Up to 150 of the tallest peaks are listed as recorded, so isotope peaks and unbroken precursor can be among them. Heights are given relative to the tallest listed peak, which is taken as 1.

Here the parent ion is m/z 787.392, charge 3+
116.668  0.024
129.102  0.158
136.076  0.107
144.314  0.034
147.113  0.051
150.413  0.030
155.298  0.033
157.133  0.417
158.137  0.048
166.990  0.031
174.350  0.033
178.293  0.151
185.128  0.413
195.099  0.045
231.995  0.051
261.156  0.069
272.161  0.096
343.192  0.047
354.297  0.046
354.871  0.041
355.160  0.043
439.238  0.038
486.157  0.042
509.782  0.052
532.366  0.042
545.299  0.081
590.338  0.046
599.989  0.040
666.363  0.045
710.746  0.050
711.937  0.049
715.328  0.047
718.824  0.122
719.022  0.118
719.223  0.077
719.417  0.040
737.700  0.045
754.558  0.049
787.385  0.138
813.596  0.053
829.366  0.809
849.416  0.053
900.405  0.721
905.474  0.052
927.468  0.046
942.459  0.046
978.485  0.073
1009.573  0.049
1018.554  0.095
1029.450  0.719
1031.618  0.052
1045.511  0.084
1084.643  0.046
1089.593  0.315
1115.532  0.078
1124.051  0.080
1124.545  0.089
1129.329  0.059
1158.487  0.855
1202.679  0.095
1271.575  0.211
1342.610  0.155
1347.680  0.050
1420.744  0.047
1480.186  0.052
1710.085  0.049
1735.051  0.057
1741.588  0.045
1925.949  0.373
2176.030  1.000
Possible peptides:
* LASYLDKVQALEEANN[Ammonia-loss]DLENK (low, 40%)
* LASYLDKVQALEEANNDLEN[Ammonia-loss]K (very low, 10%)
* LASYLDKVQALEEAN[Ammonia-loss]NDLENK (very low, 10%)
Positional isomers that this scan does not fully resolve.
Measured neutral mass: 2359.154 Da
Fragment ions (top candidate):
147.113	y1 +K
261.156	y2 +N
715.328	y6
829.366	y7 +N
900.405	y8 +A
1029.450	y9 +E
1158.487	y10 +E
1271.575	y11 +L
1342.610	y12 +A
849.416	y15(2+) +KVQ
1925.949	y17 +LD
2176.030	y19 +SY
1124.051	y20(2+) +A
185.128	b2 +LA
272.161	b3 +S
1018.554	b9
509.782	b9(2+)
1089.593	b10 +A
545.299	b10(2+)
1202.679	b11 +L
666.363	b12(2+) +E
129.102	y1-H2O
1115.532	y20-NH3(2+)
157.133	a2
136.076	Y immonium
158.137	a2 M+1
1124.545	y20(2+) M+1

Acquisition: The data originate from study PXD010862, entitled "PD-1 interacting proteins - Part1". The sample analysed here came from Mus musculus. Sample details: material: CD4+ effector T cells; extract: Strep-Tactin affinity purification of PD-1 complexes. The proteins were cleaved with trypsin. Acquired on Orbitrap Fusion Lumos. Fragment m/z values are singly charged equivalents where a charge could be assigned, and as recorded otherwise.